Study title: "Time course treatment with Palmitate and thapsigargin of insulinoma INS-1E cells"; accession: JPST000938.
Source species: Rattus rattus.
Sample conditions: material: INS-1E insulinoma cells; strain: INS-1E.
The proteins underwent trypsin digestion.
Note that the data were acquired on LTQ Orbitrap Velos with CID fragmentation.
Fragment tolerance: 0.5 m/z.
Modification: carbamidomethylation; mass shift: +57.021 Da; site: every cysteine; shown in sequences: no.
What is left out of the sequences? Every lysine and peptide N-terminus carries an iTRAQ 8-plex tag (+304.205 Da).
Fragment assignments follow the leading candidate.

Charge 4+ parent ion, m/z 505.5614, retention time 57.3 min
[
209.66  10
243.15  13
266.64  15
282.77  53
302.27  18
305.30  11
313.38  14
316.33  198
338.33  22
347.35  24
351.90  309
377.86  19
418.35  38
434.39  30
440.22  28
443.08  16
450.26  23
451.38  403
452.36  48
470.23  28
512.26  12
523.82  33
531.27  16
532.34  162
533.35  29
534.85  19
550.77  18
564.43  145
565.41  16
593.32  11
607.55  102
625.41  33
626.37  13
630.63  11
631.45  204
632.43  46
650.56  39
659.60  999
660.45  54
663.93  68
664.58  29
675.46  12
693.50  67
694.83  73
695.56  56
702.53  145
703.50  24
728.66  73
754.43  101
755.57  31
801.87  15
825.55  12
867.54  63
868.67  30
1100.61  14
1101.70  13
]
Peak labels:
451.38,y1
564.43,y2
282.77,y2²⁺
693.50,y3
347.35,y3²⁺
659.60,y9²⁺
694.83,y10²⁺
418.35,b1
532.34,b2
631.45,b3
316.33,b3²⁺
702.53,b4
351.90,b4²⁺
607.55,b9²⁺
663.93,b10²⁺
728.66,b11²⁺
434.39,y1-NH3
650.56,y9-H2O²⁺
452.36,y1 iso1
533.35,b2 iso1
565.41,y2 iso1
632.43,b3 iso1
703.50,b4 iso1
Shortlist:
* LNVAPVSDIIEIK (prob. 99%)
Modified residues: only the fixed ones
Chemical formula: C78[13C]14H159N21[15N]2O26
Theoretical neutral mass: 2018.2237 Da
Error: -3.6 ppm
Protein: Electron transfer flavoprotein subunit alpha, mitochondrial (Etfa, P13803)
Residues: 127-139